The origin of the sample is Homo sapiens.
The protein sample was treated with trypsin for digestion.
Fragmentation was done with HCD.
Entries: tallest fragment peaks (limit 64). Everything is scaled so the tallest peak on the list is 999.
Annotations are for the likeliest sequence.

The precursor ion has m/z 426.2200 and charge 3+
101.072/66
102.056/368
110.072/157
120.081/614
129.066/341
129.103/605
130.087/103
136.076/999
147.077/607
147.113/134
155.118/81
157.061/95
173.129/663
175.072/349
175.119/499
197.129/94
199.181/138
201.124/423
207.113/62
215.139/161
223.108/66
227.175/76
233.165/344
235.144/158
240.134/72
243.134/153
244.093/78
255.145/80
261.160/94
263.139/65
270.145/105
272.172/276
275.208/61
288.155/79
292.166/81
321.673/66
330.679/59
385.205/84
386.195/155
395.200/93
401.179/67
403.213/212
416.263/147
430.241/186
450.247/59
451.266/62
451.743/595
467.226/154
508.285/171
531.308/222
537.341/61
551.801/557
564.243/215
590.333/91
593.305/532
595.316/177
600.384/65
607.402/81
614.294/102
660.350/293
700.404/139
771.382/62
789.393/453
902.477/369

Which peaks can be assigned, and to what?
a2 at 147.077, y7²⁺ at 451.743, y9²⁺ at 551.801, y1 at 175.119, y6 at 789.393, y7 at 902.477, immonium E at 102.056, b2 at 175.072, y5 at 660.350, y2 at 272.172, y4 at 531.308, y3 at 403.213, y10²⁺ at 595.316, y8²⁺ at 508.285, y6-H2O²⁺ at 386.195, int SSL-H2O at 270.145, b2-H2O at 157.061, y6²⁺ at 395.200, y3-H2O at 385.205, y2-NH3 at 255.145, int SSL at 288.155, b3-H2O at 244.093, y5-H2O²⁺ at 321.673, y6-H2O at 771.382, y5²⁺ at 330.679

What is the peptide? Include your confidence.
SSSLLEEKMPR (prob. 90%)

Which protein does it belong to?
Coronin-2A (CORO2A, Q92828), residues 441 to 451.

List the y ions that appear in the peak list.
y1, y2, y3, y4, y5, y6, y7, y8, y9 and y10.

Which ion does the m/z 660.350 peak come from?
m/z 660.350 corresponds to y5, i.e. the last 5 residues (EKMPR), charge 1+.

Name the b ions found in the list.
b2.